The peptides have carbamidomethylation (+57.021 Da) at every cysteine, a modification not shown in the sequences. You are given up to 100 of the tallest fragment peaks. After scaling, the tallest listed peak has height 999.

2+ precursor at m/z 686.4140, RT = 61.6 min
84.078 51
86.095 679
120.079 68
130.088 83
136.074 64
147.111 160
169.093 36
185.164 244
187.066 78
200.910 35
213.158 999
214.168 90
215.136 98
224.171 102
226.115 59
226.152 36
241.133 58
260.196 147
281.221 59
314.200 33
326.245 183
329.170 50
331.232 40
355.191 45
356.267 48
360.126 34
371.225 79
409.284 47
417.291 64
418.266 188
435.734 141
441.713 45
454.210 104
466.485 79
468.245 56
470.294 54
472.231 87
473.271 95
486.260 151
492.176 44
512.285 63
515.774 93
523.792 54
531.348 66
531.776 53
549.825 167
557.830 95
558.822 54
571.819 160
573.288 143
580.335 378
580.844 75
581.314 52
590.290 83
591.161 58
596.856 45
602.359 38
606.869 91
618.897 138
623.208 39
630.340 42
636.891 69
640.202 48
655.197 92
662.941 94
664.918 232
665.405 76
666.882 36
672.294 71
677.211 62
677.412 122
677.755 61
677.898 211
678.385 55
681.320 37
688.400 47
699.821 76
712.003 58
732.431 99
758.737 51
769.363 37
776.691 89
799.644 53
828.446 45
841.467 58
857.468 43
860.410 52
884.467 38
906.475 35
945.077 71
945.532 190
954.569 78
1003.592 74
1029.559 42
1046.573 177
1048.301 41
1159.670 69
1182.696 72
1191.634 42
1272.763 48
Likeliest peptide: VLITDQK(+43.01)ISAIK (medium, 75%)
Neutral mass: 1370.813 Da
Fragment ions: 86.095 (imm(L/I)); 130.088 (y1-17); 147.111 (y1); 185.164 (a2); 213.158 (b2); 215.136 (int IT); 260.196 (y2); 326.245 (b3); 331.232 (y3); 409.284 (b4-18); 418.266 (y4); 473.271 (y8^2); 512.285 (b9-18^2); 523.792 (y9^2); 531.348 (y5); 571.819 (y10-17^2); 580.335 (y10^2); 636.891 (y11^2); 677.412 (precursor-18^2); 677.898 (precursor-17^2); 841.467 (b7); 945.532 (y8); 954.569 (b8); 1029.559 (y9-17); 1046.573 (y9); 1159.670 (y10); 1272.763 (y11)

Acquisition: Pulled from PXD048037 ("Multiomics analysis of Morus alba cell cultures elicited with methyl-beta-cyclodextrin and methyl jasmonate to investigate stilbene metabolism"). Biological source: Morus alba. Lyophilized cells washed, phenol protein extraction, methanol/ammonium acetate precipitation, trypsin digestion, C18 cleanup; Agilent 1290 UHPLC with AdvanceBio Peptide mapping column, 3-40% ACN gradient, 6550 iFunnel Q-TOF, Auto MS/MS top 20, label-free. Sample details: material: suspension culture cells; extract: total protein, phenol extraction, tryptic digest. The digest was prepared with trypsin. Run on 6550 iFunnel Q-TOF LC/MS, fragmented with CID.